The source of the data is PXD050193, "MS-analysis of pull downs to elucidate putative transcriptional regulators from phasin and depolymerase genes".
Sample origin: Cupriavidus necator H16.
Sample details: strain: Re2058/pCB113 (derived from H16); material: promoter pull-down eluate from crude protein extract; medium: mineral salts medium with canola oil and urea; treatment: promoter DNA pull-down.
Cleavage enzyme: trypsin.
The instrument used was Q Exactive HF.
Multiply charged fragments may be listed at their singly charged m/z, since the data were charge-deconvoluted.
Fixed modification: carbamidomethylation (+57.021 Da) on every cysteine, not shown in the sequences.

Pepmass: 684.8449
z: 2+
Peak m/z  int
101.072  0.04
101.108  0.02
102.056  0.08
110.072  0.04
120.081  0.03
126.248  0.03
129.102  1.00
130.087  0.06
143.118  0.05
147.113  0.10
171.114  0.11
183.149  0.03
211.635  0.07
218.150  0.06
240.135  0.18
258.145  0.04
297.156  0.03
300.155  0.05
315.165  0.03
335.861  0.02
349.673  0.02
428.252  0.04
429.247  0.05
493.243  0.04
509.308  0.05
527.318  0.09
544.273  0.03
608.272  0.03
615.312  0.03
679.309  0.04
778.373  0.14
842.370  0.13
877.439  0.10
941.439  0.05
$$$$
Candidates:
  LGEKVYADM[Oxidation]QAK, confident
PTMs: oxidation on M9
Molecular formula: C59H97N15O20S
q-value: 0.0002
From protein: Chaperone protein DnaK (dnaK, Q0K757)
Residues: 599-610
Precursor neutral mass: 1367.675 Da
Stretches of unproven order: L1-G2, M9-Q10
What each peak is:
immonium Q	101.072
immonium K	101.108
immonium E	102.056
y1-H2O	129.102
y1-NH3	130.087
a2	143.118
y1	147.113
b2	171.114
y2	218.150
internal GEK-H2O	297.156
b3	300.155
internal GEK	315.165
b4	428.252
y4-CH4SO	429.247
y4	493.243
b5-H2O	509.308
b5	527.318
y5-CH4SO	544.273
y5	608.272
y6-CH4SO	615.312
y6	679.309
y7-CH4SO	778.373
y7	842.370
y8-CH4SO	877.439
y8	941.439